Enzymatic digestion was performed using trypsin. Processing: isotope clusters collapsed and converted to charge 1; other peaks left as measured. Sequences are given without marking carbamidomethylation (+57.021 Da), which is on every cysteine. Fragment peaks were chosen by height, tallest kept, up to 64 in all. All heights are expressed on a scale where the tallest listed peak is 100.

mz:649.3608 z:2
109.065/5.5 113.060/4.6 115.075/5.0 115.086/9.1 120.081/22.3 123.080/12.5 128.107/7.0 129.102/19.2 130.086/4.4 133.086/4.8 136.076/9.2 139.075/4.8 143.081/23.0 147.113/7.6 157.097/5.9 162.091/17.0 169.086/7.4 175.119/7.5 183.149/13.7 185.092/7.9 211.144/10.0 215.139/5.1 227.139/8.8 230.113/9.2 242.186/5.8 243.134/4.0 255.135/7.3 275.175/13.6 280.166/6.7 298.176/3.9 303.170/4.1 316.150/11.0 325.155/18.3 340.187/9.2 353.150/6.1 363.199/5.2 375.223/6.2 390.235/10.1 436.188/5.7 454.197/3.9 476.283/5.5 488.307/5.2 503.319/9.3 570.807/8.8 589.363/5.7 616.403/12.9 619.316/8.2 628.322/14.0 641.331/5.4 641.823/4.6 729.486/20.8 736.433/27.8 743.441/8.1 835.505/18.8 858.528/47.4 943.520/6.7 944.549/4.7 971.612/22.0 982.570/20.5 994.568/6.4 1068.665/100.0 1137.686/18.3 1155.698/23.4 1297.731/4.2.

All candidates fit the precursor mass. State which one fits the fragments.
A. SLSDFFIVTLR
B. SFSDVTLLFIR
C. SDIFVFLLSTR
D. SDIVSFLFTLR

SDIFVFLLSTR, choice C. Matched b and y ions: 1 for A, 1 for B, 8 for C and 3 for D.

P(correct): 0.99
Interpreted peaks: 120.081 -> immonium F, 175.119 -> y1, 316.150 -> b3, 363.199 -> y3, 476.283 -> y4, 589.363 -> y5, 736.433 -> y6, 835.505 -> y7, 982.570 -> y8